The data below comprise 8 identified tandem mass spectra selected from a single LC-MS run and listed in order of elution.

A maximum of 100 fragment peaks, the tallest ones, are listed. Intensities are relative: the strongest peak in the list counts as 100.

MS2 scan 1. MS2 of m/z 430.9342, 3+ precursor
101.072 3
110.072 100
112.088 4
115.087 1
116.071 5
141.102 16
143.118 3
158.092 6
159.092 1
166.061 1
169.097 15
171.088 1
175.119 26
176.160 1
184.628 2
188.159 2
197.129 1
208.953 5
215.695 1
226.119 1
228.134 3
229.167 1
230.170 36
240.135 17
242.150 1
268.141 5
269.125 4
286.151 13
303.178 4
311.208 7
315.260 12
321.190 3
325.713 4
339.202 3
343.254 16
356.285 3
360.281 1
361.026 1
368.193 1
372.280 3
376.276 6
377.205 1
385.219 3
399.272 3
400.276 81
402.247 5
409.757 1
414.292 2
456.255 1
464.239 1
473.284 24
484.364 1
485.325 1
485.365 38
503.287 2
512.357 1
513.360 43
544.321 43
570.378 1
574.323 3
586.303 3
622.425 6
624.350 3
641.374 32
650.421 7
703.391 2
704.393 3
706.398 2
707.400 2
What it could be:
1) [TMT6plex]-IGIHPAAVQR, probability 99%
Bonds covered: 9 of 9 | Stretches of unproven order: none
Annotation: imm Q (101.072), imm H (110.072), imm R-NH3 (112.088), internal PA-CO (141.102), y1-NH3 (158.092), internal PA (169.097), y1 (175.119), internal VQ (228.134), cleaved tag (230.170), internal PAA (240.135), internal AAV (242.150), y2-NH3 (286.151), y2 (303.178), a1 (315.260), y6 2+ (321.190), b4 2+ (325.713), internal PAAV (339.202), b1 (343.254), a2 (372.280), y3-NH3 (385.219), b2 (400.276), y3 (402.247), b6 2+ (409.757), y4-NH3 (456.255), y4 (473.284), a3 (485.365), b3 (513.360), y5 (544.321), a4 (622.425), y6-NH3 (624.350), y6 (641.374), b4 (650.421)

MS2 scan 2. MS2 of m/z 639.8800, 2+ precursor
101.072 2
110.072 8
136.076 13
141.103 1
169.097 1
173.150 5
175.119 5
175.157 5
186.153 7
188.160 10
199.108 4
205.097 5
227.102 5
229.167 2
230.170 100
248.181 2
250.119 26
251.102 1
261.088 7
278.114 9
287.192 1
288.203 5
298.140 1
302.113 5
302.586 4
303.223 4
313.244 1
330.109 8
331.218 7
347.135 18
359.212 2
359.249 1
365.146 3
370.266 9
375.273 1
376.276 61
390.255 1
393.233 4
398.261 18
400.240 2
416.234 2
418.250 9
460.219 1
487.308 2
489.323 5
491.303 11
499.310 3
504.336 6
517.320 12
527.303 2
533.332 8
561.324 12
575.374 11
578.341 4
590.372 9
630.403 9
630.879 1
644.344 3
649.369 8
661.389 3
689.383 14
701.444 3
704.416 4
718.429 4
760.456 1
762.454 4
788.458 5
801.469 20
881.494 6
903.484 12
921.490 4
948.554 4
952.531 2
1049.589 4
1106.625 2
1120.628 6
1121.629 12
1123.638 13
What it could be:
1) [TMT6plex]-M[Oxidation]AIQVDK[TMT6plex], probability 95%
Bonds covered: 4 of 6 | Stretches of unproven order: M1-I3
Annotation: imm Q (101.072), cleaved tag (230.170), y1-NH3 (359.249), y1 (376.276), y2 (491.303), a3 (533.332), b3 (561.324), y3 (590.372), prec-H2O 2+ (630.879), a4 (661.389), b4 (689.383), y4 (718.429), a5 (760.456), b5 (788.458), b6 (903.484)

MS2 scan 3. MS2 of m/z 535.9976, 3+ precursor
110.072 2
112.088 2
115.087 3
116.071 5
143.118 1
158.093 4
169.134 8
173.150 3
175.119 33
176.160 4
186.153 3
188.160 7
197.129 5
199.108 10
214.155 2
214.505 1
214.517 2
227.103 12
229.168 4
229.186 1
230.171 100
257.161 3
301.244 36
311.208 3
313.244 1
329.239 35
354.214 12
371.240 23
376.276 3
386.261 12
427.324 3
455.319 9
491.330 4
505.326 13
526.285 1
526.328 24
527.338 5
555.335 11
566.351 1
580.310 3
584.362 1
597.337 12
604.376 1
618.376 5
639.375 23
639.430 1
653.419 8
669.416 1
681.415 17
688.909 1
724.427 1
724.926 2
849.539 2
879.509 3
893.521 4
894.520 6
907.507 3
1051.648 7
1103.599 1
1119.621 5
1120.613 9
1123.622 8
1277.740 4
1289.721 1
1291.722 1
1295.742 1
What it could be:
1) [TMT6plex]-VPEPK[TMT6plex]PEPVR, probability 99%
Bonds covered: 5 of 9 | Stretches of unproven order: P2-E3, P4-K5, P6-E7, P8-V9
Annotation: imm R-NH3 (112.088), y1-NH3 (158.093), internal PV-CO (169.134), y1 (175.119), internal PV (197.129), internal PE-CO (199.108), internal PE (227.103), cleaved tag (230.171), y2-NH3 (257.161), a1 (301.244), b1 (329.239), y3-NH3 (354.214), y3 (371.240), internal PK[TMT6plex]-CO (427.324), internal PK[TMT6plex] (455.319), b5 2+ (505.326), y7 2+ (526.328), a3 (527.338), b3 (555.335), internal EPK[TMT6plex]-H2O (566.351), y5-NH3 (580.310), internal EPK[TMT6plex] (584.362), y5 (597.337), b7 2+ (618.376), y9 2+ (639.375), internal PEPK[TMT6plex] (681.415), internal PEPK[TMT6plex]PE (907.507), y7 (1051.648), y9 (1277.740)

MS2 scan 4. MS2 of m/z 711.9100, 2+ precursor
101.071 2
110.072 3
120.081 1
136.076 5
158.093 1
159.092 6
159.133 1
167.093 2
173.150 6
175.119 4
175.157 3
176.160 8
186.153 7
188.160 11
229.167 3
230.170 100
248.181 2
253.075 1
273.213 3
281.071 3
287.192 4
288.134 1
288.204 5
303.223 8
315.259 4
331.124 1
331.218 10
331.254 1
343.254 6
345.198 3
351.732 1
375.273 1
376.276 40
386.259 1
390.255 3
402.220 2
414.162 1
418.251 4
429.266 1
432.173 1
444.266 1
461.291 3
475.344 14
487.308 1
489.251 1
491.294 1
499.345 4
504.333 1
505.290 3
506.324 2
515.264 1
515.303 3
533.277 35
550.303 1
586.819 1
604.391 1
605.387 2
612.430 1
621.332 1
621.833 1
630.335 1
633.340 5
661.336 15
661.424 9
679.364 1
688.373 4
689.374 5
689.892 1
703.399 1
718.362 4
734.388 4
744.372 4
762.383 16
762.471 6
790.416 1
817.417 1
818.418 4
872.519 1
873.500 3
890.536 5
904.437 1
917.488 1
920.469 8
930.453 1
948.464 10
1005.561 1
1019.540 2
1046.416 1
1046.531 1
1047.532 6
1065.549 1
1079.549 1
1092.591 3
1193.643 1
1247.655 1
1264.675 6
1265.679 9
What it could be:
1) [TMT6plex]-TSDQTWVK[TMT6plex], probability 90%
Bonds covered: 7 of 7 | Stretches of unproven order: none
Annotation: imm Q (101.071), imm W (159.092), cleaved tag (230.170), internal TW (288.134), a1 (303.223), internal SDQ (331.124), b1 (331.218), y1 (376.276), a2 (390.255), b2 (418.251), internal SDQT (432.173), y2 (475.344), b3-H2O (515.264), b3 (533.277), a4 (633.340), b4 (661.336), y3 (661.424), a5 (734.388), b5-H2O (744.372), b5 (762.383), y4 (762.471), y5-H2O (872.519), y5-NH3 (873.500), y5 (890.536), a6 (920.469), b6-H2O (930.453), b6 (948.464), y6 (1005.561), a7 (1019.540), b7 (1047.532), y7 (1092.591)

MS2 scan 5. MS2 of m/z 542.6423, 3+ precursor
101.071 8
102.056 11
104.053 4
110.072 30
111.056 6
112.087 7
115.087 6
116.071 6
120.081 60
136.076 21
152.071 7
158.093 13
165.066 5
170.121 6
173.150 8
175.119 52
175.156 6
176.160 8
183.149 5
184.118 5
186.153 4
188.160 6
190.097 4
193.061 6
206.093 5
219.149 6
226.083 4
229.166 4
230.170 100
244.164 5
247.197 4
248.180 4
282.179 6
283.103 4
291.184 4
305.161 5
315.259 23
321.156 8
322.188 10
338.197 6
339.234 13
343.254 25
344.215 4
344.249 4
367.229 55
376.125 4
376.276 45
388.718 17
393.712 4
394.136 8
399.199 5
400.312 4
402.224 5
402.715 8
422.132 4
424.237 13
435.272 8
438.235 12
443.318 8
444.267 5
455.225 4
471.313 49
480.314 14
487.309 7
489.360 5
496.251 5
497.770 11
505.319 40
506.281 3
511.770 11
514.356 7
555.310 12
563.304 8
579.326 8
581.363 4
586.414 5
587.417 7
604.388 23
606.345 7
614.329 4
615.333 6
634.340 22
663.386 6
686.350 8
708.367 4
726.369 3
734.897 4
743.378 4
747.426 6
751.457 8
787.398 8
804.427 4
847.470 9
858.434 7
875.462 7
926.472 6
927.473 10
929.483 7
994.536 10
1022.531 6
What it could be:
1) [TMT6plex]-REGMTAFVEK[TMT6plex], probability 98%
Bonds covered: 5 of 9 | Stretches of unproven order: R1-T5
Annotation: imm E (102.056), imm M (104.053), imm R-NH3 (112.087), imm F (120.081), cleaved tag (230.170), y4-H2O 2+ (367.229), y1 (376.276), b5-H2O 2+ (393.712), b5 2+ (402.715), b6 2+ (438.235), y2-H2O (487.309), y2 (505.319), b7 2+ (511.770), b3-NH3 (555.310), y3 (604.388), b4-NH3 (686.350), y4 (751.457), b5-NH3 (787.398), b5 (804.427), a6 (847.470), b6-NH3 (858.434), b6 (875.462), a7 (994.536), b7 (1022.531)

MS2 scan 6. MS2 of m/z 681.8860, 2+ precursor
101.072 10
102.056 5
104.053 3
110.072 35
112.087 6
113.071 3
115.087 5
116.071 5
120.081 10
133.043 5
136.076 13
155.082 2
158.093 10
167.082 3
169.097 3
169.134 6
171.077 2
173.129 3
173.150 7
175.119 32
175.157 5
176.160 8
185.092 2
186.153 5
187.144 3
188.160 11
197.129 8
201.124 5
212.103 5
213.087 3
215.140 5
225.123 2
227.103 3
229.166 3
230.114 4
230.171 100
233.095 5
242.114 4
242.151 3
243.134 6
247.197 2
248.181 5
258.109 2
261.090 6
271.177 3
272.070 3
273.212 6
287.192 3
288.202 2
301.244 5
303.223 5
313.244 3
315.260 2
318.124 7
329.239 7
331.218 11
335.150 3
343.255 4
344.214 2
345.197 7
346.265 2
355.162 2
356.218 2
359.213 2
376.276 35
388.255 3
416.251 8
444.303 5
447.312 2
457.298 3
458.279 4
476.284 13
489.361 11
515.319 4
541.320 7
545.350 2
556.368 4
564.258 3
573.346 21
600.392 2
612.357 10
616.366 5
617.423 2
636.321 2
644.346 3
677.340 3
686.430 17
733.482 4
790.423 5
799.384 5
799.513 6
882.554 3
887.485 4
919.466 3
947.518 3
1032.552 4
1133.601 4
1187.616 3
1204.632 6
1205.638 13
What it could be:
1) [TMT6plex]-TLELLTQC[Carbamidomethyl]R, probability 99%
Bonds covered: 7 of 8 | Stretches of unproven order: T6-Q7
Annotation: imm Q (101.072), imm E (102.056), imm R-NH3 (112.087), imm C(cam) (133.043), y1-NH3 (158.093), y1 (175.119), cleaved tag (230.171), a1 (303.223), y2-NH3 (318.124), b1 (331.218), y2 (335.150), internal LEL (356.218), b2 (444.303), a3 (545.350), y4 (564.258), b3 (573.346), y5 (677.340), b4 (686.430), y6 (790.423), b5 (799.513), b6-H2O (882.554), y7 (919.466), y8 (1032.552)

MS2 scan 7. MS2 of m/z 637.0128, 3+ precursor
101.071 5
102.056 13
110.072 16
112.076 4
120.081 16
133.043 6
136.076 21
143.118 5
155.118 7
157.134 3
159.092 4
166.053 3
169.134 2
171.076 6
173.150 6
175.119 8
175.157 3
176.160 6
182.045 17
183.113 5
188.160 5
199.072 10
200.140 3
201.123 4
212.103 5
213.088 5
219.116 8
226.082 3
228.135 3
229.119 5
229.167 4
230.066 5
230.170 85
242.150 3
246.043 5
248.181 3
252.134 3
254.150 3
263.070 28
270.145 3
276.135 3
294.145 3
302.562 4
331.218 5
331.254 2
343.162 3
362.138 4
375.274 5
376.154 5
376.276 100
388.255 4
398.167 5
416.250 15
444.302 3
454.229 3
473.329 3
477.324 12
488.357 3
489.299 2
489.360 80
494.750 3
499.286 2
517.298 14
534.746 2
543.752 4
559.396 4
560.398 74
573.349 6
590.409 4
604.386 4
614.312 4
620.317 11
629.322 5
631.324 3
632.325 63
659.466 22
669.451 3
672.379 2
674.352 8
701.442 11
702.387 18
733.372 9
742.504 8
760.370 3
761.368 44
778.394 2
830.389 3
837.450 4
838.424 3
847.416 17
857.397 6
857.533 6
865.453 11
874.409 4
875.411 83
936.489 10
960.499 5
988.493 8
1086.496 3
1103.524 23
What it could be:
1) [TMT6plex]-WTDENIDM[Oxidation]VALK[TMT6plex], probability 99%
Bonds covered: 11 of 11 | Stretches of unproven order: none
Annotation: imm E (102.056), imm W (159.092), internal NI-CO (200.140), internal ID-CO (201.123), internal NI (228.135), internal ID (229.119), cleaved tag (230.170), internal DM[Oxidation] (263.070), internal NID (343.162), internal DM[Oxidation]V (362.138), internal IDM[Oxidation] (376.154), y1 (376.276), a1 (388.255), b1 (416.250), a2 (489.299), y2 (489.360), b2-H2O (499.286), b2 (517.298), y3 (560.398), b3-H2O (614.312), b3 (632.325), y4 (659.466), a4 (733.372), y5-CH4SO (742.504), b4 (761.368), a5 (847.416), b5-H2O (857.397), y6-CH4SO (857.533), b5 (875.411), a6 (960.499), b6 (988.493), b7-NH3 (1086.496), b7 (1103.524)
Looks chimeric with: [TMT6plex]-TIEEYAIC[Carbamidomethyl]PDLK[TMT6plex], charge 3, m/z 637.35; its peaks: b2 (444.302), b3 (573.349), y3 (604.386), y4 (701.442), b4 (702.387), b5 (865.453), b6 (936.489)

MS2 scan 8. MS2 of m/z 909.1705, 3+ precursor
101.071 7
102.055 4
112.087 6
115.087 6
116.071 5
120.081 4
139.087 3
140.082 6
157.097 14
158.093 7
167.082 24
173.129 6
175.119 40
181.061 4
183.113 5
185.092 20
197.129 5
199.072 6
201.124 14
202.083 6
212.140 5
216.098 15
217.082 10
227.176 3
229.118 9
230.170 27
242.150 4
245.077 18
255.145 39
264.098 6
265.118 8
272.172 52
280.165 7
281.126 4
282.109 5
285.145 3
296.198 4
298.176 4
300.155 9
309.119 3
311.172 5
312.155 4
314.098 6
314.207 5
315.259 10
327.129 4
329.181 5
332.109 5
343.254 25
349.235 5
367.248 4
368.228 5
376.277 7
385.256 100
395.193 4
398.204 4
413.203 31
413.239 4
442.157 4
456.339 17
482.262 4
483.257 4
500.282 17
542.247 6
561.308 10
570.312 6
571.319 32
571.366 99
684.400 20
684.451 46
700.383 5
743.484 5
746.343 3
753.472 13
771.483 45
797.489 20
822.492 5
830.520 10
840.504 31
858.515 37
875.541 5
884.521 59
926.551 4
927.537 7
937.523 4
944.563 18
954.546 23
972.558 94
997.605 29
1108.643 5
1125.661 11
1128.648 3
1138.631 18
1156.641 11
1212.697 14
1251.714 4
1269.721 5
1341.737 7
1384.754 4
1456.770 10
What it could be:
1) [TMT6plex]-LLDLSSNPSIDESQLSLIADLPR, probability 99%
Bonds covered: 21 of 22 | Stretches of unproven order: P8-S9
Annotation: imm Q (101.071), imm E (102.055), imm R-NH3 (112.087), internal PS-CO (157.097), y1-NH3 (158.093), internal PS-H2O (167.082), internal LS-CO (173.129), y1 (175.119), internal LS-H2O (183.113), internal PS (185.092), internal ES-H2O (199.072), internal LS (201.124), internal SN (202.083), internal SQ (216.098), internal ES (217.082), internal LI (227.176), internal LD (229.118), cleaved tag (230.170), internal QL (242.150), internal DE (245.077), y2-NH3 (255.145), y2 (272.172), internal PSI-H2O (280.165), internal LSL-H2O (296.198), internal PSI (298.176), internal IAD (300.155), internal SQL-H2O (311.172), internal DES-H2O (314.098), internal LSL (314.207), a1 (315.259), internal SQL (329.181), internal DES (332.109), b1 (343.254), y3-H2O (367.248), y3-NH3 (368.228), y3 (385.256), internal PSID (413.203), internal LIAD (413.239), b2 (456.339), y4-NH3 (483.257), y4 (500.282), internal PSIDE (542.247), y5 (571.319), b3 (571.366), y6 (684.400), b4 (684.451), a5 (743.484), b5-H2O (753.472), b5 (771.483), y7 (797.489), a6 (830.520), b6-H2O (840.504), b6 (858.515), y8 (884.521), a7 (944.563), b7-H2O (954.546), b7 (972.558), y9 (997.605), y10-NH3 (1108.643), y10 (1125.661), a9 (1128.648), b9-H2O (1138.631), b9 (1156.641), y11 (1212.697), b10-H2O (1251.714), b10 (1269.721), y12 (1341.737), b11 (1384.754), y13 (1456.770)

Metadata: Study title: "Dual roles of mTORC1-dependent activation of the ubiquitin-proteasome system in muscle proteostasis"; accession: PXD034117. The sample material stems from Mus musculus. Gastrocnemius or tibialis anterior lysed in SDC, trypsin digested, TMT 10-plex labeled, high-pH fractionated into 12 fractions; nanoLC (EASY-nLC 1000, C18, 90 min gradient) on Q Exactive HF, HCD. Conditions of this sample: material: skeletal muscle. The proteins had been digested by trypsin. The data come from Q Exactive HF.